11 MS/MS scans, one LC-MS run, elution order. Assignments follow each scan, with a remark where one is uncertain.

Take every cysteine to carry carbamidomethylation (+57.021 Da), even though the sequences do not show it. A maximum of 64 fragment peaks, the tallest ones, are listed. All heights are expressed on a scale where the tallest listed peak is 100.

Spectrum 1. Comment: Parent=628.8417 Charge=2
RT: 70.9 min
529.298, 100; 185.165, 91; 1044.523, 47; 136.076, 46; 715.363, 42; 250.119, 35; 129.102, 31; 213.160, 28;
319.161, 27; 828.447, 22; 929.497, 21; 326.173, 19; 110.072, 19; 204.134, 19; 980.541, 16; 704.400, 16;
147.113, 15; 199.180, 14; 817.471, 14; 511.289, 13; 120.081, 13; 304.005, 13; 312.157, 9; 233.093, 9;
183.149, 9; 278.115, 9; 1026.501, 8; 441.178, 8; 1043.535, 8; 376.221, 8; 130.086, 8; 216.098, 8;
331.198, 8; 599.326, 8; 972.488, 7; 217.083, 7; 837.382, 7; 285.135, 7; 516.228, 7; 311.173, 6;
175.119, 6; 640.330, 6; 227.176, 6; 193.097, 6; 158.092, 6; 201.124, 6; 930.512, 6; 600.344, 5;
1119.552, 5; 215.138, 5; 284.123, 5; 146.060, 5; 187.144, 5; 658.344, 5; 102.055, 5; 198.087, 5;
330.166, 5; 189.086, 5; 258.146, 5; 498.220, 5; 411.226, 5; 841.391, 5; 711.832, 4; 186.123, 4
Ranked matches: {"VIN(deam)TLGEPIDGK": "99%"}
Molecular formula: C55H93N13O20; Backbone bonds with an ion: 9 of 11; Observed mass: 1255.669 Da
Fragment ions:
- y(1), 147.113
- y(2), 204.134
- y(3), 319.161
- y(5), 529.298
- y(6), 658.344
- y(7), 715.363
- y(8), 828.447
- y(9), 929.497
- y(10), 1044.523
- b(2), 213.160
- y(1)-H2O, 129.102
- y(1)-NH3, 130.086
- y(2)-H2O, 186.123
- y(5)-H2O, 511.289
- y(6)-H2O, 640.330
- b(4)-H2O, 411.226
- a(2), 185.165
- internal TL-CO, 187.144
- internal N(deam)T-CO, 189.086
- internal TL, 215.138
- internal N(deam)T, 217.083
- internal GEP, 284.123
- internal IN(deam)T-H2O, 312.157
- internal PID, 326.173
- internal IN(deam)T, 330.166
- E immonium, 102.055

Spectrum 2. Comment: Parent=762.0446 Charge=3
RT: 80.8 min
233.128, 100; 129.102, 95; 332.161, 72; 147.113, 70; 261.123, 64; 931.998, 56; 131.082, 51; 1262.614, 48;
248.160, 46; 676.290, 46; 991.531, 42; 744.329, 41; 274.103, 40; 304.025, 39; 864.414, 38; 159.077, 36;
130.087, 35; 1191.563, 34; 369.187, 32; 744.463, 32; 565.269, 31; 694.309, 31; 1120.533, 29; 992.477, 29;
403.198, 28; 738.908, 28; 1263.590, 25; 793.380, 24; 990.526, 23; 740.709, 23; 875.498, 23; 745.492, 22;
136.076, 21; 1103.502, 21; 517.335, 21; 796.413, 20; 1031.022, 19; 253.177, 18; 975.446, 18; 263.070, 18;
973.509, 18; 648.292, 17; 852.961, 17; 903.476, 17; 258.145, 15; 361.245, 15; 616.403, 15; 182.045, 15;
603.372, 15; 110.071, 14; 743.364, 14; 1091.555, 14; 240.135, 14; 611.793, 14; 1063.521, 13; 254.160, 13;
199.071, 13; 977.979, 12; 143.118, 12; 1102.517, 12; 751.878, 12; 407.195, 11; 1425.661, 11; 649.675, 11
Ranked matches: {"SADM(ox)GTLDTKRPEFDELLTK selected as M+1": "99%"}
Molecular formula: C97H159N25O36S; Backbone bonds with an ion: 11 of 19; Observed mass: 2283.112 Da (M+1 peak)
Fragment ions:
- y(1), 147.113
- y(2), 248.160
- y(3), 361.245
- y(5), 603.372
- y(9), 1091.555
- y(12)^2+, 738.908
- y(13)^2+, 796.413
- y(14)^2+, 852.961
- y(16)^2+, 931.998
- b(2), 159.077
- b(3), 274.103
- y(1)-H2O, 129.102
- y(1)-NH3, 130.087
- a(2), 131.082

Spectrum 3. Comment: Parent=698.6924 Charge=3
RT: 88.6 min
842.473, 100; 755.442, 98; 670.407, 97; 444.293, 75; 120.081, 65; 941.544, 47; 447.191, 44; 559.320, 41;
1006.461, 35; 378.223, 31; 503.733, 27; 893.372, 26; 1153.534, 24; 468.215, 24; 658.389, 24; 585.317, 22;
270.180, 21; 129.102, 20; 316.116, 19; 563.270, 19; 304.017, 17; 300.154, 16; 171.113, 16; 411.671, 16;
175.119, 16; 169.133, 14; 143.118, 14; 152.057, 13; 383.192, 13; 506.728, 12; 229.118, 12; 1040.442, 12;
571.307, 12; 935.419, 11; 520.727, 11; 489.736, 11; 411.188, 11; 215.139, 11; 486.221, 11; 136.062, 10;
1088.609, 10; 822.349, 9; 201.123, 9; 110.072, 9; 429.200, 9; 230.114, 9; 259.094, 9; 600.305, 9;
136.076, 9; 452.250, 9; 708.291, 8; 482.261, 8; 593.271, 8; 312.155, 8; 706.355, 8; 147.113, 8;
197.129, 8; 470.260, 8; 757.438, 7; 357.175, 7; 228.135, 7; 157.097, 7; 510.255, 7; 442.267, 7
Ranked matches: {"IPQTHEN(deam)NAFVSPVDGIVR": "55%", "IPQTHENN(deam)AFVSPVDGIVR": "45%"}
These differ only in where the modification sits.
Observed mass: 2093.055 Da
Fragment ions under the best match:
- y(1), 175.119
- y(4), 444.293
- y(5), 559.320
- y(6), 658.389
- y(7), 755.442
- y(7)^2+, 378.223
- y(8), 842.473
- y(9), 941.544
- y(10), 1088.609
- b(6), 706.355
- b(8), 935.419
- b(8)^2+, 468.215
- b(9), 1006.461
- b(9)^2+, 503.733
- b(10), 1153.534
- internal GI-CO, 143.118
- internal PV-CO, 169.133
- internal GI, 171.113
- internal PV, 197.129
- internal QT, 230.114
- internal GIV, 270.180
- internal PVD, 312.155
- internal PVDGI, 482.261
- internal PQTHE, 593.271
- internal PQTHEN(deam), 708.291
- H immonium, 110.072
- F immonium, 120.081

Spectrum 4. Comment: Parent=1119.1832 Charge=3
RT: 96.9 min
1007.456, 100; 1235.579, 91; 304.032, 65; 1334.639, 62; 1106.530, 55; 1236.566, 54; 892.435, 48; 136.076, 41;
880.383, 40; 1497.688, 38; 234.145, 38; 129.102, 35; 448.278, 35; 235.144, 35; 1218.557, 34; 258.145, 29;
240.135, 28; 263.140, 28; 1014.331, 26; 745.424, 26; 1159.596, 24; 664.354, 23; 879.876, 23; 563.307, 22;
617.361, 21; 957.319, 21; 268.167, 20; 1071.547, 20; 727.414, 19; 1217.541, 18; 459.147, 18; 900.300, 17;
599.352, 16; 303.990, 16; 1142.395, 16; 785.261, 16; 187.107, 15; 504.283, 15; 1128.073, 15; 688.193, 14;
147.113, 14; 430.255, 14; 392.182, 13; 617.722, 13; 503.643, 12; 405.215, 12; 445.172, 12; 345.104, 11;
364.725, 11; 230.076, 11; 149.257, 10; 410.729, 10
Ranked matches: {"EKFVIQGGPDGGDGGDGGDVYVEVDNNTDTLSK selected as M+1": "99%"}
Molecular formula: C141H216N38O57; Backbone bonds with an ion: 18 of 32; Observed mass: 3354.528 Da (M+1 peak)
Fragment ions:
- y(1), 147.113
- y(2), 234.145
- y(4), 448.278
- y(5), 563.307
- y(6), 664.354
- y(8), 892.435
- y(9), 1007.456
- y(10), 1106.530
- y(11), 1235.579
- y(12), 1334.639
- y(13), 1497.688
- b(2), 258.145
- b(3), 405.215
- b(4), 504.283
- b(5), 617.361
- b(6), 745.424
- b(10), 1071.547
- b(19)^2+, 879.876
- y(1)-H2O, 129.102
- y(11)-H2O, 1217.541
- y(11)-NH3, 1218.557
- b(2)-H2O, 240.135
- b(5)-H2O, 599.352
- b(6)-H2O, 727.414
- internal DN, 230.076
- internal VY-CO, 235.144
- internal VY, 263.140
- internal DGGD, 345.104
- internal YVE, 392.182
- Y immonium, 136.076
- b(19)^2+ isotope, 880.383

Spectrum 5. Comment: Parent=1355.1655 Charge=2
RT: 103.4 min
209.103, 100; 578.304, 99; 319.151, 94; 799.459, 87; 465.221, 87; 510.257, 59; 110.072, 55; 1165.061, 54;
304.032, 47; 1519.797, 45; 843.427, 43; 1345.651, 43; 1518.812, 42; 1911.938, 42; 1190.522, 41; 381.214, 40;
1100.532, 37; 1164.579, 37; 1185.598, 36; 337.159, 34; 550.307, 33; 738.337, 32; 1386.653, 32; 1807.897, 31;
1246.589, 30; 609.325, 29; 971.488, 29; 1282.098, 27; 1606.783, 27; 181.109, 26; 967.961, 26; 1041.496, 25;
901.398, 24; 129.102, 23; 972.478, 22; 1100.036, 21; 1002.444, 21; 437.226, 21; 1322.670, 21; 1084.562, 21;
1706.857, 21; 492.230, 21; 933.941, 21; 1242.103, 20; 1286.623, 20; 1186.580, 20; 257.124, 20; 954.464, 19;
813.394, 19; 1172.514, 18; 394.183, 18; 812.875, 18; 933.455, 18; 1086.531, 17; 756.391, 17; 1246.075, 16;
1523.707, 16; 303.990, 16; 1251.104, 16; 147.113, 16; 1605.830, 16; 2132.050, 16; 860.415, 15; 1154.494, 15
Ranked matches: {"HAQGAICYTTSPVHTIQSFVEYAK selected as M+1": "99%"}
Molecular formula: C121H182N32O37S; Backbone bonds with an ion: 21 of 23; Observed mass: 2708.316 Da (M+1 peak)
Fragment ions:
- y(1), 147.113
- y(3), 381.214
- y(4), 510.257
- y(5), 609.325
- y(6), 756.391
- y(7), 843.427
- y(8), 971.488
- y(9), 1084.562
- y(10), 1185.598
- y(11), 1322.670
- y(13), 1518.812
- y(14), 1605.830
- y(15), 1706.857
- y(16), 1807.897
- y(21)^2+, 1186.580
- b(2), 209.103
- b(3), 337.159
- b(4), 394.183
- b(5), 465.221
- b(6), 578.304
- b(7), 738.337
- b(8), 901.398
- b(9), 1002.444
- b(11), 1190.522
- b(13), 1386.653
- b(14), 1523.707
- b(15)^2+, 812.875
- b(17)^2+, 933.455
- b(20)^2+, 1100.036
- b(21)^2+, 1164.579
- b(22)^2+, 1246.075
- y(1)-H2O, 129.102
- y(8)-NH3, 954.464
- y(22)-NH3^2+, 1242.103
- b(3)-H2O, 319.151
- b(11)-H2O, 1172.514
- b(16)-H2O^2+, 860.415
- b(18)-H2O^2+, 967.961
- b(19)-H2O^2+, 1041.496
- a(2), 181.109
- a(5), 437.226
- a(6), 550.307
- p-H2O^2+, 1345.651
- internal AQG, 257.124
- H immonium, 110.072
- b(20)^2+ isotope, 1100.532

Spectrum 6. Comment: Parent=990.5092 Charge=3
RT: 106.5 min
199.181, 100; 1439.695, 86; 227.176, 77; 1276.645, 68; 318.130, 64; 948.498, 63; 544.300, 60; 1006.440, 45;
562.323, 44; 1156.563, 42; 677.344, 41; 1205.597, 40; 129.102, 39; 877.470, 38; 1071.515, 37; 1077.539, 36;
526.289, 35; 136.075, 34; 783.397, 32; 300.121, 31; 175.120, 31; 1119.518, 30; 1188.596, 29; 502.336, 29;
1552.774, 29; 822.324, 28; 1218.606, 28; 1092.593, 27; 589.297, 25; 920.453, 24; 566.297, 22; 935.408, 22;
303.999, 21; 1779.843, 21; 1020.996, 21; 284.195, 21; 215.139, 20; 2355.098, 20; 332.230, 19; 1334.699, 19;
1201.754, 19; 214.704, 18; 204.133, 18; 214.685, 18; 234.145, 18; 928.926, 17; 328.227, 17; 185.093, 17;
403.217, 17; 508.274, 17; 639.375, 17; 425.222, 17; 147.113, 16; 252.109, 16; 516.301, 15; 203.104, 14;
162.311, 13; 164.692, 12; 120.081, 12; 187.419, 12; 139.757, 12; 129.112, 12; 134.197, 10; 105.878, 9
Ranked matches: {"LITTDIGLTSNN(deam)TAIYAQEASIDTEKGK selected as M+1": "80%", "LITTDIGLTSN(deam)NTAIYAQEASIDTEKGK selected as M+1": "10%"}
Observed mass: 2968.506 Da (M+1 peak)
Fragment ions under the best match:
- y(1), 147.113
- y(2), 204.133
- y(3), 332.230
- y(5), 562.323
- y(6), 677.344
- y(8), 877.470
- y(9), 948.498
- y(10), 1077.539
- y(11), 1205.597
- y(12), 1276.645
- y(13), 1439.695
- y(14), 1552.774
- y(17)^2+, 920.453
- y(19)^2+, 1020.996
- y(20)^2+, 1071.515
- y(22)^2+, 1156.563
- b(2), 227.176
- b(3), 328.227
- b(5), 544.300
- y(1)-H2O, 129.102
- y(11)-NH3, 1188.596
- b(5)-H2O, 526.289
- b(6)-H2O, 639.375
- a(2), 199.181
- a(5), 516.301
- internal TT-H2O, 185.093
- internal TT, 203.104
- internal IT, 215.139
- internal IGL, 284.195
- internal TTD-H2O, 300.121
- internal TTD, 318.130
- Y immonium, 136.075

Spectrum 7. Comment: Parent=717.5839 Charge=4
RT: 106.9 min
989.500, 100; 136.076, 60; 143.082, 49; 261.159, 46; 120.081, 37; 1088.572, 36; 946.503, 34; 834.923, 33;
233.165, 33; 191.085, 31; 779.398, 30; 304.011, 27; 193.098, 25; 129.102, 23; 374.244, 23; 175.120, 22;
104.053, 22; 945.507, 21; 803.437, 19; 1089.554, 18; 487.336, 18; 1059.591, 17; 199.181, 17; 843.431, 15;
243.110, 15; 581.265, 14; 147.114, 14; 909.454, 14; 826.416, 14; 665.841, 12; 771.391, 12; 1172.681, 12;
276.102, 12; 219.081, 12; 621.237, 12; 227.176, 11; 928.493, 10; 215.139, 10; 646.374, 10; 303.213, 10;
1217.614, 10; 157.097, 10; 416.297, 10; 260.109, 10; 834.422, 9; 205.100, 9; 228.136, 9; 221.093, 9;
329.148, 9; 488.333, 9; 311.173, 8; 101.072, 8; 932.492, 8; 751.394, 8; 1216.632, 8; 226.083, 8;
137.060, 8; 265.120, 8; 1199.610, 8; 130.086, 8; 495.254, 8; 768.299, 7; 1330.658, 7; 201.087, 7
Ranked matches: {"SMGYEAFYTMQGGLNQVGESNDALKR selected as M+1": "99%"}
Molecular formula: C122H188N34O42S2; Backbone bonds with an ion: 14 of 25; Observed mass: 2866.306 Da (M+1 peak)
Fragment ions:
- y(1), 175.120
- y(2), 303.213
- y(3), 416.297
- y(4), 487.336
- y(7), 803.437
- y(8), 932.492
- y(9), 989.500
- y(9)^2+, 495.254
- y(10), 1088.572
- y(11), 1216.632
- y(12), 1330.658
- y(12)^2+, 665.841
- y(15)^2+, 779.398
- y(16)^2+, 843.431
- b(2), 219.081
- b(3), 276.102
- y(11)-NH3, 1199.610
- y(16)-H2O^2+, 834.422
- y(16)-NH3^2+, 834.923
- b(6)-H2O, 621.237
- b(7)-H2O, 768.299
- a(2), 191.085
- internal VG-CO, 129.102
- internal VG, 157.097
- internal GY-CO, 193.098
- internal EA, 201.087
- internal GY, 221.093
- internal LN, 228.136
- internal NQ, 243.110
- internal YT, 265.120
- Q immonium, 101.072
- M immonium, 104.053
- F immonium, 120.081
- Y immonium, 136.076

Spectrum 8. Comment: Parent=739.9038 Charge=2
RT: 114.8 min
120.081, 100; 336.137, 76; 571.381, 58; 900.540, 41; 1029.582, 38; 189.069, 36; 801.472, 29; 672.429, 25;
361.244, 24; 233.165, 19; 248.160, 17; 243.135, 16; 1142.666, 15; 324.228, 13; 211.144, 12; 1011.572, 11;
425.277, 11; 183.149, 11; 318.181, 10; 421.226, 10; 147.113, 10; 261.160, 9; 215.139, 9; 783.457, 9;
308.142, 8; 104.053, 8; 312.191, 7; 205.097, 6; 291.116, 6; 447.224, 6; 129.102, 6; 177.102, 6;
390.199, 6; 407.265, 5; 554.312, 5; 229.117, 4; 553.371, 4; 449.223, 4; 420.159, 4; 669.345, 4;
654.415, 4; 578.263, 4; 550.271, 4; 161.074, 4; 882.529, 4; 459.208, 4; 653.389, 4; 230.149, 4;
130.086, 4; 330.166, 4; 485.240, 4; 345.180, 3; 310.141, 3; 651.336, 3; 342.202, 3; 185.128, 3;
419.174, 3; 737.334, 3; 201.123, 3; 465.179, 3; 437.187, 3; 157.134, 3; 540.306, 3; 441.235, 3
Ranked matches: {"MGFLEVETPILTK selected as M+1": "99%"}
Molecular formula: C68H112N14O20S; Backbone bonds with an ion: 10 of 12; Observed mass: 1477.793 Da (M+1 peak)
Fragment ions:
- y(1), 147.113
- y(2), 248.160
- y(3), 361.244
- y(5), 571.381
- y(6), 672.429
- y(7), 801.472
- y(8), 900.540
- y(9), 1029.582
- y(10), 1142.666
- b(2), 189.069
- b(3), 336.137
- b(4), 449.223
- b(5), 578.263
- y(1)-H2O, 129.102
- y(1)-NH3, 130.086
- y(2)-H2O, 230.149
- y(5)-H2O, 553.371
- y(6)-H2O, 654.415
- y(7)-H2O, 783.457
- y(8)-H2O, 882.529
- y(9)-H2O, 1011.572
- a(2), 161.074
- a(3), 308.142
- a(4), 421.226
- a(5), 550.271
- internal GF-CO, 177.102
- internal PI-CO, 183.149
- internal EV-CO, 201.123
- internal GF, 205.097
- internal PI, 211.144
- internal LT, 215.139
- internal EV, 229.117
- internal FL-CO, 233.165
- internal LE, 243.135
- internal FL, 261.160
- internal TPI, 312.191
- internal GFL, 318.181
- internal PIL, 324.228
- internal VET, 330.166
- internal LEV, 342.202
- internal FLE, 390.199
- internal TPIL, 425.277
- internal ETPI, 441.235
- internal GFLE, 447.224
- internal EVET, 459.208
- M immonium, 104.053
- F immonium, 120.081

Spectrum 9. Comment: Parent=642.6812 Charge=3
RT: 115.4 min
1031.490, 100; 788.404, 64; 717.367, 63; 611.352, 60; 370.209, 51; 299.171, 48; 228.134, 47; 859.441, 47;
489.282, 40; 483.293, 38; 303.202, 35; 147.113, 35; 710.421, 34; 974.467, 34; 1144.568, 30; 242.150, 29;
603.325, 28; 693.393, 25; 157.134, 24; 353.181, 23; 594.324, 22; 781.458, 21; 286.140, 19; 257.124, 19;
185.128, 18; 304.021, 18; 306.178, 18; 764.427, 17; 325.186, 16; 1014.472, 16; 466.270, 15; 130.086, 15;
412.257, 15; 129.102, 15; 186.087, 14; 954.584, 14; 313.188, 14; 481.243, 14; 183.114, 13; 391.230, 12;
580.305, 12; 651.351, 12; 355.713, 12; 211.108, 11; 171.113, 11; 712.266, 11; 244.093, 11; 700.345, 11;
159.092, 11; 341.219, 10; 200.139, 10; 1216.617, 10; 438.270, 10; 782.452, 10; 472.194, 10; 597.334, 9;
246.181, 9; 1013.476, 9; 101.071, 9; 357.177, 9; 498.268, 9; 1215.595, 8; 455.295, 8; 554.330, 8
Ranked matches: {"LNAALQVALGDAANNWGVK selected as M+1": "99%"}
Molecular formula: C85H137N25O26; Backbone bonds with an ion: 17 of 18; Observed mass: 1925.022 Da (M+1 peak)
Fragment ions:
- y(1), 147.113
- y(2), 246.181
- y(3), 303.202
- y(4), 489.282
- y(5), 603.325
- y(6), 717.367
- y(7), 788.404
- y(8), 859.441
- y(9), 974.467
- y(10), 1031.490
- y(11), 1144.568
- b(2), 228.134
- b(3), 299.171
- b(4), 370.209
- b(5), 483.293
- b(6), 611.352
- b(7), 710.421
- b(8), 781.458
- y(1)-H2O, 129.102
- y(1)-NH3, 130.086
- y(6)-NH3, 700.345
- y(10)-H2O, 1013.476
- y(10)-NH3, 1014.472
- b(2)-NH3, 211.108
- b(4)-NH3, 353.181
- b(5)-NH3, 466.270
- b(6)-NH3, 594.324
- b(7)-NH3, 693.393
- b(8)-NH3, 764.427
- a(2), 200.139
- a(5), 455.295
- internal AL-CO, 157.134
- internal VA, 171.113
- internal AL, 185.128
- internal NA, 186.087
- internal LQ, 242.150
- internal GDA, 244.093
- internal NAA, 257.124
- internal LGD, 286.140
- internal ALQ, 313.188
- internal LQV, 341.219
- internal ALGD, 357.177
- internal ALQV, 412.257
- internal NNWG, 472.194
- Q immonium, 101.071
- W immonium, 159.092

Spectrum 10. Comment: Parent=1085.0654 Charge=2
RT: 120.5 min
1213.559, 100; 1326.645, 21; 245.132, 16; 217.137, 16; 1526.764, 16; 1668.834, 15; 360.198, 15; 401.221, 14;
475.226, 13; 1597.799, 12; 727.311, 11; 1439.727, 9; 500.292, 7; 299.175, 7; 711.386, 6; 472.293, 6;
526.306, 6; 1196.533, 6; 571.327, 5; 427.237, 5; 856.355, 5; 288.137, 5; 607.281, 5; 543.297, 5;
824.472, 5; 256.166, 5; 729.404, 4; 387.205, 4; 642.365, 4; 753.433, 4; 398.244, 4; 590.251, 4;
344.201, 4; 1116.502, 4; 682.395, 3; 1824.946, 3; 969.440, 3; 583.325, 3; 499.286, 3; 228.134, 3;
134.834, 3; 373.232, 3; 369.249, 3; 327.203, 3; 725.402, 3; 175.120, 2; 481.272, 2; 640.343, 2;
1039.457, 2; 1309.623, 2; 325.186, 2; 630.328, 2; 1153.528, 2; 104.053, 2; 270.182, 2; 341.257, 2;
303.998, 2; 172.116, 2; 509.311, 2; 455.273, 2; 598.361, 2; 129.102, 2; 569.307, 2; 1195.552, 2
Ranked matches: {"MLVGVAASLIPFLEHDDANR selected as M+1": "99%"}
Molecular formula: C96H154N26O29S; Backbone bonds with an ion: 17 of 19; Observed mass: 2168.116 Da (M+1 peak)
Fragment ions:
- y(1), 175.120
- y(3), 360.198
- y(4), 475.226
- y(5), 590.251
- y(6), 727.311
- y(7), 856.355
- y(8), 969.440
- y(9), 1116.502
- y(10), 1213.559
- y(10)^2+, 607.281
- y(11), 1326.645
- y(12), 1439.727
- y(13), 1526.764
- y(14), 1597.799
- y(15), 1668.834
- b(2), 245.132
- b(3), 344.201
- b(4), 401.221
- b(5), 500.292
- b(6), 571.327
- b(7), 642.365
- y(10)-H2O, 1195.552
- y(10)-NH3, 1196.533
- y(11)-NH3, 1309.623
- b(8)-H2O, 711.386
- b(9)-H2O, 824.472
- a(2), 217.137
- a(5), 472.293
- internal GVA, 228.134
- internal VGV, 256.166
- internal LVG, 270.182
- internal VGVA, 327.203
- internal LVGV, 369.249
- M immonium, 104.053

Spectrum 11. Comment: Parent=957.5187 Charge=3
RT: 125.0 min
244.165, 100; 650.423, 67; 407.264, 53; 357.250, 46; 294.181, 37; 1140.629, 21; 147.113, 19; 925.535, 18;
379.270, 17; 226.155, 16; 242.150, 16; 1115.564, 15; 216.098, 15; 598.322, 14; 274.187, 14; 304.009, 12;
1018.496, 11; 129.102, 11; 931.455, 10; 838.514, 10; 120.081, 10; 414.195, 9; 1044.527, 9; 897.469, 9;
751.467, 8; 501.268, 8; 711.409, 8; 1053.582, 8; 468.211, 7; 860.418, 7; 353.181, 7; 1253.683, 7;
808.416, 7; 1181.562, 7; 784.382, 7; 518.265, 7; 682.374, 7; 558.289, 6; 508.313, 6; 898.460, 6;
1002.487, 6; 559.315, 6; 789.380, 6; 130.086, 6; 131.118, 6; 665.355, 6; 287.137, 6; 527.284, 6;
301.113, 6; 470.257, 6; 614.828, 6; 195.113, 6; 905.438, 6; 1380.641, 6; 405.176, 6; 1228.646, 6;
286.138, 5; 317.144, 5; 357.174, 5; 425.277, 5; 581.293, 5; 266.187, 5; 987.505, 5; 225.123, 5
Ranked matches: {"LQGDLAIDAFALTSQALSQSSTPPVIPK selected as M+2": "99%"}
Molecular formula: C128H210N32O42; Backbone bonds with an ion: 18 of 27; Observed mass: 2869.534 Da (M+2 peak)
Fragment ions:
- y(1), 147.113
- y(2), 244.165
- y(3), 357.250
- y(6), 650.423
- y(7), 751.467
- y(8), 838.514
- y(9), 925.535
- y(10), 1053.582
- y(11), 1140.629
- b(2), 242.150
- b(4), 414.195
- b(5), 527.284
- b(6), 598.322
- b(7), 711.409
- b(9), 897.469
- b(10), 1044.527
- b(11), 1115.564
- b(12), 1228.646
- y(1)-H2O, 129.102
- y(1)-NH3, 130.086
- y(2)-H2O, 226.155
- b(2)-NH3, 225.123
- b(6)-NH3, 581.293
- b(8)-H2O, 808.416
- internal PP, 195.113
- internal SQ, 216.098
- internal GDL, 286.138
- internal SQA, 287.137
- internal PPV, 294.181
- internal QGD, 301.113
- internal TSQ, 317.144
- internal GDLA, 357.174
- internal DAFA, 405.176
- internal PPVI, 407.264
- F immonium, 120.081

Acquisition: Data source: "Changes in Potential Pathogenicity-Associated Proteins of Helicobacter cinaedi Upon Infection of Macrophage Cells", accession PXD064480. Sampled organism(s): Helicobacter cinaedi CCUG 18818 = ATCC BAA-847. Experimental condition: strain: ATCC BAA-847. Proteolytic enzyme: trypsin. Spectra were acquired on Q Exactive HF.